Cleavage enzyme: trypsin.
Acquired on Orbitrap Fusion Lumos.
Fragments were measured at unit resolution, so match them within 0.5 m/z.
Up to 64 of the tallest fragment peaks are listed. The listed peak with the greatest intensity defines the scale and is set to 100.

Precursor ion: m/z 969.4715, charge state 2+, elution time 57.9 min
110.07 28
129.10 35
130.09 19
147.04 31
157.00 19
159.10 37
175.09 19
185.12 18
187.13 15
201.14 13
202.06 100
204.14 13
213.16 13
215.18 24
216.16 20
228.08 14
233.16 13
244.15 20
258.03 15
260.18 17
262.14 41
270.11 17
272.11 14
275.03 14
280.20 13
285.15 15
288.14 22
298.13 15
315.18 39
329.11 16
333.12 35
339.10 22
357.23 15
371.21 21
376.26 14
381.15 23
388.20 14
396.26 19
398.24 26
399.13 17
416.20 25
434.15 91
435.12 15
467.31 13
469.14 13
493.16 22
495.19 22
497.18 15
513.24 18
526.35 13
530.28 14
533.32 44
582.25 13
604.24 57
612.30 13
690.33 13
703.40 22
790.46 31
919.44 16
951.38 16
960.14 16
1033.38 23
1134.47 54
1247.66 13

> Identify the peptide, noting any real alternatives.
SNLTDC[Carbamidomethyl]ITNESVAVTADK, 90%

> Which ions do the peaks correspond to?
{"129.10": "y1-H2O", "147.04": "y1", "185.12": "b2-NH3", "202.06": "b2", "244.15": "y2-H2O", "262.14": "y2", "298.13": "b3-NH3", "315.18": "b3", "333.12": "y3", "388.20": "a4", "398.24": "b4-H2O", "416.20": "b4", "434.15": "y4", "435.12": "y4 iso1", "513.24": "b5-H2O", "533.32": "y5", "604.24": "y6", "703.40": "y7", "790.46": "y8", "919.44": "y9", "1033.38": "y10", "1134.47": "y11", "1247.66": "y12"}

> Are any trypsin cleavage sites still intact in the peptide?
No missed cleavages.